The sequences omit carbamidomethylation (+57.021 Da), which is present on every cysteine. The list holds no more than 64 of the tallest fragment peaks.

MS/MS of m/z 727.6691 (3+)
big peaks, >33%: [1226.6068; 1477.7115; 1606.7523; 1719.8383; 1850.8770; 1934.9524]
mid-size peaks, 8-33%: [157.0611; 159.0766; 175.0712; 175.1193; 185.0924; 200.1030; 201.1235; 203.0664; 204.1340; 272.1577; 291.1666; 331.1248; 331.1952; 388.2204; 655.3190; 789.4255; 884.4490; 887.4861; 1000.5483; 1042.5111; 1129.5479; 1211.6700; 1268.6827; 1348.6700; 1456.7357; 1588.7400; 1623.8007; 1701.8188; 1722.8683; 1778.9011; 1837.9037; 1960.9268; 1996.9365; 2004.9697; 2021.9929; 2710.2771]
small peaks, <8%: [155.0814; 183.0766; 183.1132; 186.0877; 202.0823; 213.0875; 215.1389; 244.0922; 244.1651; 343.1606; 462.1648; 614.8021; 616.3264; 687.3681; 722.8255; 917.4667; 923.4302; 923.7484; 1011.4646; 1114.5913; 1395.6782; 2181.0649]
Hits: {"SDQMLEEENDRLTESLSGK": "90%"}
Elemental formula: C87H145N25O38S; Precursor mass error: -2.2 ppm; Backbone bonds with an ion: 8 of 18; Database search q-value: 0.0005; Source protein: t-SNARE coiled-coil homology domain-containing protein (NEMVEDRAFT_v1g210276, A7SCT5); Location: 7-25; Species: Nematostella vectensis; Precursor neutral mass: 2179.985 Da
Marked peaks: 204.13: y2+, 291.17: y3+, 1348.67: y12+, 1477.71: y13+, 1606.75: y14+, 1719.84: y15+, 1850.88: y16+, 203.07: b2+, 331.12: b3+, 462.16: b4+, 1588.74: y14-H2O+, 1701.82: y15-H2O+, 1960.93: y17-H2O+, 175.07: a2+, 183.11: internal SL-H2O, 201.12: internal SL, 215.14: internal LT, 244.09: internal DQ

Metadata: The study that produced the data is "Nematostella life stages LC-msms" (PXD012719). Sample origin: Nematostella vectensis. enzyme=trypsin. The experiment used Q Exactive as its mass spectrometer. The peak lists were processed by MaxQuant, which moves fragments of known charge to their 1+ m/z.